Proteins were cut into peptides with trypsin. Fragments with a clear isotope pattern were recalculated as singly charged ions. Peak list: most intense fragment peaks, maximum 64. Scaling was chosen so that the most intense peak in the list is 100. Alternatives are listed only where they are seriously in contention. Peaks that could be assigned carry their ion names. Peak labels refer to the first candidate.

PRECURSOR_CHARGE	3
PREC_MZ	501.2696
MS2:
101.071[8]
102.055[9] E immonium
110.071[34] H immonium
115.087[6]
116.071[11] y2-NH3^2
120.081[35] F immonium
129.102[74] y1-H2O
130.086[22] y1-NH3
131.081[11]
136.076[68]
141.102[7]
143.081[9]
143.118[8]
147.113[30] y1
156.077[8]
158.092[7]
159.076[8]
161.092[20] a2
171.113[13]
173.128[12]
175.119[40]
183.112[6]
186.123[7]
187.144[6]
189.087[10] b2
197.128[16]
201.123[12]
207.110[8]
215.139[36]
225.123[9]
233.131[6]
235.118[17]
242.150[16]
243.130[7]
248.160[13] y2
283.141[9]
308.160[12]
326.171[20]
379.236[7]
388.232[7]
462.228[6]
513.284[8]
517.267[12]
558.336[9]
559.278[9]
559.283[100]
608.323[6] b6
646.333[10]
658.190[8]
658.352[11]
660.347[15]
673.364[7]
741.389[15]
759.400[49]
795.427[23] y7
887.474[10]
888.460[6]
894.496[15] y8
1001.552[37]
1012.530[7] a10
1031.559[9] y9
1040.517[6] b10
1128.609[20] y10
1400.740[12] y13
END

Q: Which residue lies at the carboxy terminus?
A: Lysine, symbol K.

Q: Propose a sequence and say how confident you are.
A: TSGKPHVGEFTLTK (confidence 99%)

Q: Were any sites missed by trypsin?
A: Missed sites: 0.